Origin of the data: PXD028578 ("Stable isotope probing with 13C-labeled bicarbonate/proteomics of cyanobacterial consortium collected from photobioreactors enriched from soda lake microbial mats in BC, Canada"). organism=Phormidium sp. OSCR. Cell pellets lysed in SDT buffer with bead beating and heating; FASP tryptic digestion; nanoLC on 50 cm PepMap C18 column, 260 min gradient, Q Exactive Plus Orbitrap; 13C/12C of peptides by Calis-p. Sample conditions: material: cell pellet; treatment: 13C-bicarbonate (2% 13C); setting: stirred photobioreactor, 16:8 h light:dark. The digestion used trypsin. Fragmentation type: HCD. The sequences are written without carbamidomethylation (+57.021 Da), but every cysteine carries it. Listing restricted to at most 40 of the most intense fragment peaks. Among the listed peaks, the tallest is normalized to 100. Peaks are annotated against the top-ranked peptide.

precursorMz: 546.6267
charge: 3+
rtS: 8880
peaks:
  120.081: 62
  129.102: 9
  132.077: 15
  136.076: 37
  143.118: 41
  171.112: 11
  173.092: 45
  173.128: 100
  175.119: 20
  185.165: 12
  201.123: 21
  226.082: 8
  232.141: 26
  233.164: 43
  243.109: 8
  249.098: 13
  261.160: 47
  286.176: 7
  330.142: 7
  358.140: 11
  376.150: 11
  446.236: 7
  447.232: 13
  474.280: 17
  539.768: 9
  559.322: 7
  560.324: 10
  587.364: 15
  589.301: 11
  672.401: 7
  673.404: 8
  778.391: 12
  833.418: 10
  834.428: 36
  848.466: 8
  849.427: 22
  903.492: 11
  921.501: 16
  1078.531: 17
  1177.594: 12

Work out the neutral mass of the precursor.
1636.858 Da. Working: subtract the proton mass 1.00728 from the m/z, then multiply by 3.

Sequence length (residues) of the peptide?
The peptide is 14 residues long.

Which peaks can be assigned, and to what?
y1+ 175.119 | y4+ 474.280 | y5+ 587.364 | y7+ 848.466 | y9+ 1078.531 | y9++ 539.768 | y10+ 1177.594 | y10++ 589.301 | b2+ 201.123 | a2+ 173.128 | immonium F 120.081

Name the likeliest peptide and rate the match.
SIFLVDDNFIGNKR, 99%

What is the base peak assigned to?
m/z 173.128 is identified as a2+, representing the first 2 residues (SI), charge 1+, minus CO.

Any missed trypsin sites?
Missed after K13; count 1.

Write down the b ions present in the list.
b2.

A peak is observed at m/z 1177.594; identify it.
The signal at m/z 1177.594 is annotated y10+: the last 10 residues (VDDNFIGNKR), charge 1+.